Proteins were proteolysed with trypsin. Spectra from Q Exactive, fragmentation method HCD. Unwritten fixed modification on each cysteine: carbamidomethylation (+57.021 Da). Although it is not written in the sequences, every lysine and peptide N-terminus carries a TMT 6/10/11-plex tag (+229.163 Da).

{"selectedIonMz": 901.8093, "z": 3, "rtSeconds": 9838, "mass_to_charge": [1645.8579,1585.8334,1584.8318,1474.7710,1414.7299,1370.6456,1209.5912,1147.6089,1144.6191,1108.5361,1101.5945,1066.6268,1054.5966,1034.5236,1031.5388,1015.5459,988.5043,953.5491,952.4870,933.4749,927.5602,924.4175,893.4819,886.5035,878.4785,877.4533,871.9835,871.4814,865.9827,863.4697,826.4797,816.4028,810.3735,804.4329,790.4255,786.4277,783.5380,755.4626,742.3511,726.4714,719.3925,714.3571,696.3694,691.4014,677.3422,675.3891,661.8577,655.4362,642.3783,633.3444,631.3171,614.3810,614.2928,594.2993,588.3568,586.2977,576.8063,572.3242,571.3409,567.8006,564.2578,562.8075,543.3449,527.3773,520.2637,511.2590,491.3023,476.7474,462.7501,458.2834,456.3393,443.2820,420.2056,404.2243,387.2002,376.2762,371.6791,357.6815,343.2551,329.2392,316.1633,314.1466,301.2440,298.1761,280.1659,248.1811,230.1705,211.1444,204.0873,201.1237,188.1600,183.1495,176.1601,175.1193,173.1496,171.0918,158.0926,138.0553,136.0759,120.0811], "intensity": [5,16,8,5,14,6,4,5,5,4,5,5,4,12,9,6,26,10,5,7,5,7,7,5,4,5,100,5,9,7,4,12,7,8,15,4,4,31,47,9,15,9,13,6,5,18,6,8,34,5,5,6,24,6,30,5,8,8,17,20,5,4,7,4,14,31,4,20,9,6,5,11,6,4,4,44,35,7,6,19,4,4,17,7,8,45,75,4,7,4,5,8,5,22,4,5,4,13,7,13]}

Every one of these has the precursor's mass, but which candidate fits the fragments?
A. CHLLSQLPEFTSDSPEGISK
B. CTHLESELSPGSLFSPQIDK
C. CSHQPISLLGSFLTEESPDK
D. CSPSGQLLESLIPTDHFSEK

Answer: C

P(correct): 0.99
Peak annotations: 120.08 -> immonium F; 230.17 -> tag ion; 280.17 -> int. PIS-H2O; 298.18 -> int. PIS; 371.68 -> b(4)++; 376.28 -> y(1); 420.21 -> b(5)++; 476.75 -> b(6)++; 491.30 -> y(2); 511.26 -> b(7)-H2O++; 520.26 -> b(7)++; 567.80 -> b(8)-H2O++; 576.81 -> b(8)++; 586.30 -> a(3); 588.36 -> y(3); 614.29 -> b(3); 633.34 -> b(9)++; 661.86 -> b(10)++; 675.39 -> y(4); 696.37 -> b(11)-H2O++; 714.36 -> a(4); 742.35 -> b(4); 786.43 -> y(5)-H2O; 804.43 -> y(5); 933.47 -> y(6); 952.49 -> b(6); 1034.52 -> y(7); 1147.61 -> y(8)